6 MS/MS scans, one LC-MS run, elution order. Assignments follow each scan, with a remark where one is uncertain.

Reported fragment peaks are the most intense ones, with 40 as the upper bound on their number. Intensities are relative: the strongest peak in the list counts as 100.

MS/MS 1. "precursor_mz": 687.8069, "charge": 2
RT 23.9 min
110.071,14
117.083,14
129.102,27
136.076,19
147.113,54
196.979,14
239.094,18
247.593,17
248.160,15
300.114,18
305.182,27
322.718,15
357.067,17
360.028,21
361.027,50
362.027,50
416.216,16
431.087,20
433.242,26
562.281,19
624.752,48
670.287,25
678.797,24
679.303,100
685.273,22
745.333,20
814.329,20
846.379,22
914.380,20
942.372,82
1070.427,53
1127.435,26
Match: C[Pyro-carbamidomethyl]RQQEQEQGTK, moderate
Neutral mass: 1373.599 Da
Annotation: 129.10 is y1-H2O; 147.11 is y1; 248.16 is y2; 300.11 is b2; 305.18 is y3; 416.22 is y4-NH3; 433.24 is y4; 562.28 is y5; 678.80 is parent-H2O^2; 685.27 is b5; 914.38 is a7; 942.37 is b7; 1070.43 is b8

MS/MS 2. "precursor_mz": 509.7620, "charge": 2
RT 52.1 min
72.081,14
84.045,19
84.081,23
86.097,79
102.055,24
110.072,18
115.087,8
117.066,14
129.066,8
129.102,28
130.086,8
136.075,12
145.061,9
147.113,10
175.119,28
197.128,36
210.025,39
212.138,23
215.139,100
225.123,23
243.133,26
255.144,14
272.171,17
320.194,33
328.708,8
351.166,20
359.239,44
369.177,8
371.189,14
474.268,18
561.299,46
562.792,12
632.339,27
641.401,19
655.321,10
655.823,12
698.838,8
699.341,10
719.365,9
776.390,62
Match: EIGSASN[Deamidated]ALR, very high
PTMs: deamidation on N7 | Mass error: +0.4 ppm | Backbone bonds with an ion: 7 of 9 | Source protein: U1 small nuclear ribonucleoprotein A (snf, P43332) | Neutral mass: 1017.509 Da
Annotation: 84.05 is imm. E-H2O; 86.10 is imm. L/I; 102.06 is a1; 117.07 is internal GS-CO; 145.06 is internal GS; 175.12 is y1; 215.14 is a2; 225.12 is b2-H2O; 243.13 is b2; 359.24 is y3; 369.18 is b4-H2O; 474.27 is y4; 561.30 is y5; 632.34 is y6; 719.37 is y7; 776.39 is y8

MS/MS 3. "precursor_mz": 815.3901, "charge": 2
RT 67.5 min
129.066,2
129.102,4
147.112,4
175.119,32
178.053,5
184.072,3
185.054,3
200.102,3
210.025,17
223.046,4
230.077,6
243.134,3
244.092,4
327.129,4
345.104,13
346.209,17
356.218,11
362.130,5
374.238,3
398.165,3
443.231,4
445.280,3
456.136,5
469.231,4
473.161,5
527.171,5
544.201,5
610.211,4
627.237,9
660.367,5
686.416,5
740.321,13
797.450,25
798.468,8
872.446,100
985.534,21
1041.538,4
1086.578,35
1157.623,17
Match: NN[Deamidated]DQATLPDNTVAQK, low; else N[Deamidated]NDQATLPDNTVAQK, low
Neutral mass: 1628.766 Da
Annotation under the best match: 129.10 is y1-H2O; 147.11 is y1; 200.10 is internal QA; 230.08 is b2; 244.09 is internal DQ; 327.13 is internal PDN; 345.10 is b3; 346.21 is y3; 445.28 is y4; 456.14 is b4-NH3; 473.16 is b4; 527.17 is b5-NH3; 544.20 is b5; 627.24 is b6-H2O; 660.37 is y6; 740.32 is b7-H2O; 872.45 is y8; 985.53 is y9; 1086.58 is y10; 1157.62 is y11

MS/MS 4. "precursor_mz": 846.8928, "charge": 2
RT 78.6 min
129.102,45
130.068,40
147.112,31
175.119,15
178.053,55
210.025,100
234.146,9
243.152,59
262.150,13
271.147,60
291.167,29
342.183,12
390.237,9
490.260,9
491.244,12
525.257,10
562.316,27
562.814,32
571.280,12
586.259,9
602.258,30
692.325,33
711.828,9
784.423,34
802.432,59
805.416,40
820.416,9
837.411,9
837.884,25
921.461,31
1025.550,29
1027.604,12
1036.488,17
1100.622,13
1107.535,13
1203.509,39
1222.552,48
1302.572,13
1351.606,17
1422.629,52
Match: [Delta:H(2)C(2)]-MLAEDADTKSDEVSR, moderate
Neutral mass: 1691.771 Da
Annotation: 130.07 is a1; 175.12 is y1; 243.15 is a2; 262.15 is y2; 271.15 is b2; 342.18 is b3; 490.26 is y4; 586.26 is b5; 602.26 is b11^2; 692.33 is y6; 711.83 is y13^2; 820.42 is y7; 837.88 is parent-H2O^2; 921.46 is y8; 1036.49 is y9; 1107.54 is y10; 1203.51 is b11; 1222.55 is y11; 1351.61 is y12; 1422.63 is y13

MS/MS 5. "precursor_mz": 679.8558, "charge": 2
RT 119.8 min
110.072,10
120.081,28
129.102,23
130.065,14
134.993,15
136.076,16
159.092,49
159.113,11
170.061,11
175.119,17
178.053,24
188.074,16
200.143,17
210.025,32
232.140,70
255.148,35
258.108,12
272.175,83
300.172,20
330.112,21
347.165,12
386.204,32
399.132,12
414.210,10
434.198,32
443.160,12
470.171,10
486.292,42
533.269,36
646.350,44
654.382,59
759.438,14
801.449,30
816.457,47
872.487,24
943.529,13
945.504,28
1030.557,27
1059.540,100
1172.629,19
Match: WLNEGLLVSN[Deamidated]GR, very high
PTMs: deamidation on N10 | Mass error: -1.4 ppm | Backbone bonds with an ion: 11 of 11 | Neutral mass: 1357.697 Da
Annotation: 159.09 is imm. W; 175.12 is y1; 232.14 is y2; 272.18 is a2; 300.17 is b2; 347.17 is y3; 414.21 is b3; 434.20 is y4; 533.27 is y5; 646.35 is y6; 759.44 is y7; 816.46 is y8; 945.50 is y9; 1059.54 is y10; 1172.63 is y11

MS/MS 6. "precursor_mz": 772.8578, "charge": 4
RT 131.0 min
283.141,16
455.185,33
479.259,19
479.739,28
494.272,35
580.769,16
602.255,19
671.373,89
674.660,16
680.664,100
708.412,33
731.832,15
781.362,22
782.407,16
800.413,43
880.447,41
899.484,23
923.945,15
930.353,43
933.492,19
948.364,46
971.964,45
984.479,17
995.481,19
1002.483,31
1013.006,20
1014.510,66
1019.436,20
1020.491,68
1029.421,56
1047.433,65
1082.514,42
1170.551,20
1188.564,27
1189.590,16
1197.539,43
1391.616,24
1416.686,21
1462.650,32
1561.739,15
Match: WMHFSN[Deamidated]GSVPPNAVVAGHDSDGDTIYVGR as its M+2 isotope, high
PTMs: deamidation on N6 | Backbone bonds with an ion: 14 of 28 | Source protein: LP03183p (CG32633-RA, D9PTS0) | Neutral mass: 3087.402 Da (M+2 peak)
Annotation: 283.14 is internal PNA; 455.19 is b3; 479.26 is internal PPNAV; 494.27 is y4; 602.26 is b4; 680.66 is y20^3; 708.41 is y6; 731.83 is y14^2; 781.36 is y15^2; 880.45 is y8; 930.35 is b8-H2O; 948.36 is b8; 971.96 is y19^2; 995.48 is y9; 1019.44 is a9; 1020.49 is y20^2; 1029.42 is b9-H2O; 1047.43 is b9; 1082.51 is y10; 1197.54 is y11; 1391.62 is y13; 1462.65 is y14; 1561.74 is y15

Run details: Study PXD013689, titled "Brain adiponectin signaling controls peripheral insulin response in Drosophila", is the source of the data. The material is from Drosophila melanogaster. Anti-Myc µMACS immunoprecipitation from whole larval lysate, SDS elution, trypsin digestion, nanoLC-MS/MS on EASY-nLC 1000 with Q Exactive Plus; Mascot/Proline identification, spectral-count quantification with an edgeR negative-binomial test. Recorded for this sample: material: whole larvae lysate; extract: anti-Myc immunoprecipitation. Enzyme used for proteolysis: trypsin.